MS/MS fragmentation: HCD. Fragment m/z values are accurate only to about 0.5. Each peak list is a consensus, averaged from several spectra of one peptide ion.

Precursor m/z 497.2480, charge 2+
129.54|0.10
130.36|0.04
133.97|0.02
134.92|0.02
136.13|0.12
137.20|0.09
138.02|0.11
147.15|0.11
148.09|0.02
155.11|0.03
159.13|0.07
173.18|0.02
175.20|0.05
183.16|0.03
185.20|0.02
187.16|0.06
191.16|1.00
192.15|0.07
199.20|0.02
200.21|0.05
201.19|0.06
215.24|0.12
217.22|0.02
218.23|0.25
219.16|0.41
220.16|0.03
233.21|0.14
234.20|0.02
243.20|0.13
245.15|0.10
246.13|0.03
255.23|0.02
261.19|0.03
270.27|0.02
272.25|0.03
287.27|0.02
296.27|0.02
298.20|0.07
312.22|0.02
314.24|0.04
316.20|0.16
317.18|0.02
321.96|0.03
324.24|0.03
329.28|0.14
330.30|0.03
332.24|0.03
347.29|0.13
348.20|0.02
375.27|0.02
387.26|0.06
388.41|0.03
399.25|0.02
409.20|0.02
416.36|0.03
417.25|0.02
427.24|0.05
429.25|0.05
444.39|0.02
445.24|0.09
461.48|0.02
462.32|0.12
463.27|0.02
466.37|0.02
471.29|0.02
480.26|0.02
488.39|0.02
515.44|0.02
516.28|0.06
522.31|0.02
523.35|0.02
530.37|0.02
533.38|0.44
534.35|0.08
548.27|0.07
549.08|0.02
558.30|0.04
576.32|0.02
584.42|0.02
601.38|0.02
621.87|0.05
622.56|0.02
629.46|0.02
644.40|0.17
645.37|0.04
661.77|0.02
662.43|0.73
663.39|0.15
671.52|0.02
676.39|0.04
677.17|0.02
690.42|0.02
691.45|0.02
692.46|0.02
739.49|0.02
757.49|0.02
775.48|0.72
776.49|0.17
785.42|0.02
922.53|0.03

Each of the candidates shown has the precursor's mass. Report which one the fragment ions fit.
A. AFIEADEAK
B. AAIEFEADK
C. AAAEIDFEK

A.

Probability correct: 99%
Assigned peaks: 147.15 y1; 218.23 y2; 347.29 y3; 462.32 y4; 533.38 y5; 662.43 y6; 775.48 y7; 922.53 y8; 219.16 b2; 332.24 b3; 200.21 y2-18; 329.28 y3-18; 445.24 y4-17; 516.28 y5-17; 644.40 y6-18; 314.24 b3-18; 629.46 b6-18; 191.16 a2; 463.27 y4 iso1; 534.35 y5 iso1; 663.39 y6 iso1